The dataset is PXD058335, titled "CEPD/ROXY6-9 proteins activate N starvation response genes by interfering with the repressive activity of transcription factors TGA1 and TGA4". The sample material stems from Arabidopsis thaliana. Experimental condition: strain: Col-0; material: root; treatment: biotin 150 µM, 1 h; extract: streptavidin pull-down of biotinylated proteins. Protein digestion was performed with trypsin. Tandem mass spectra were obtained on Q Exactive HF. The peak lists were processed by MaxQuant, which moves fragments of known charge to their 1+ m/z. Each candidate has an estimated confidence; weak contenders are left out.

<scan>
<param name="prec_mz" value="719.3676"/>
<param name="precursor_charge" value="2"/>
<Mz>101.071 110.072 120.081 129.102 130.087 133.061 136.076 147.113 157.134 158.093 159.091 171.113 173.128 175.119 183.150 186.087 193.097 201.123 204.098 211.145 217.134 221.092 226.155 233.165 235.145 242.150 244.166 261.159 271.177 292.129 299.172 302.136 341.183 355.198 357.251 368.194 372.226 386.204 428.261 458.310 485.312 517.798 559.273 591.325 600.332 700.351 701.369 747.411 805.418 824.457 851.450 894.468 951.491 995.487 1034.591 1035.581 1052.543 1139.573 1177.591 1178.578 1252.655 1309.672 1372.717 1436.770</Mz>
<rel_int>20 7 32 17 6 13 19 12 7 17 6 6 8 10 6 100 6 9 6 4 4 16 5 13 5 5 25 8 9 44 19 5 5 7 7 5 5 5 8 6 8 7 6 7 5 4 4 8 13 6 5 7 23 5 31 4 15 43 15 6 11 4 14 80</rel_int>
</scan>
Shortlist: {"[Carbamidomethyl]-AGISTGFFDLQPK": 0.85}
PTMs: carbamidomethylation on the N-terminus
Chemical formula: C66H100N16O20
Theoretical neutral mass: 1436.7300 Da
Intensity explained: 51%
Observed mass: 1436.721 Da
Order not shown by the fragments: none
Interpreted peaks: 101.071 -> a1, 120.081 -> imm F, 129.102 -> y1-H2O, 130.087 -> y1-NH3, 147.113 -> y1, 158.093 -> a2, 171.113 -> internal GI, 173.128 -> internal IS-CO, 186.087 -> b2, 201.123 -> internal IS, 226.155 -> y2-H2O, 242.150 -> internal LQ, 244.166 -> y2, 271.177 -> a3, 299.172 -> b3, 355.198 -> y3-NH3, 368.194 -> b4-H2O, 372.226 -> y3, 386.204 -> b4, 485.312 -> y4, 600.332 -> y5, 747.411 -> y6, 894.468 -> y7, 951.491 -> y8, 1052.543 -> y9, 1139.573 -> y10, 1252.655 -> y11, 1309.672 -> y12